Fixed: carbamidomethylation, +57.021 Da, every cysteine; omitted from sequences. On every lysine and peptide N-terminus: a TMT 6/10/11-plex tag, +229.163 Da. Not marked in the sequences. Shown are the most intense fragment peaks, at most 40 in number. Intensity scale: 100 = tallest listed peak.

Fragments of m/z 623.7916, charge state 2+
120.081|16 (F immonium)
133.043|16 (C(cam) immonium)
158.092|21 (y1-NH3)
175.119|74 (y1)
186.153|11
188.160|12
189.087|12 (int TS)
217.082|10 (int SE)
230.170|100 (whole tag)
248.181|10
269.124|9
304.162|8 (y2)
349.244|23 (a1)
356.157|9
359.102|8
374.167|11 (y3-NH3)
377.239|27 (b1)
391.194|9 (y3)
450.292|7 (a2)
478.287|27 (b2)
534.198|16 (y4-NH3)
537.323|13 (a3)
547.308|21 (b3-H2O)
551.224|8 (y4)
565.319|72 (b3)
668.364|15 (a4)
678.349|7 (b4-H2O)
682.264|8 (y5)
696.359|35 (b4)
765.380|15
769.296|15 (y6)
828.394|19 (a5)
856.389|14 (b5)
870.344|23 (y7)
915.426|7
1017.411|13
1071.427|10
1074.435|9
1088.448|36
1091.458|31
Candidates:
#1 FTSMCSER (confident)
Monoisotopic mass: 1245.5685 Da
Mass error: +0.1 ppm
Matched intensity: 78%
Backbone bonds with an ion: 7 of 7
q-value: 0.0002
Neutral mass: 1245.569 Da
Order not shown by the fragments: none

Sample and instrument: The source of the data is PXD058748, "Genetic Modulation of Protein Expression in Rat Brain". Sample species: Rattus norvegicus. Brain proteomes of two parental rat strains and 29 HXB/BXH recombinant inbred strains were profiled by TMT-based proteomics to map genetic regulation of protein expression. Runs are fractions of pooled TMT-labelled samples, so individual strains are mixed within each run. Sample conditions: material: whole brain. The peptides come from proteins digested with trypsin. Note that the data were acquired on Orbitrap Fusion with HCD fragmentation.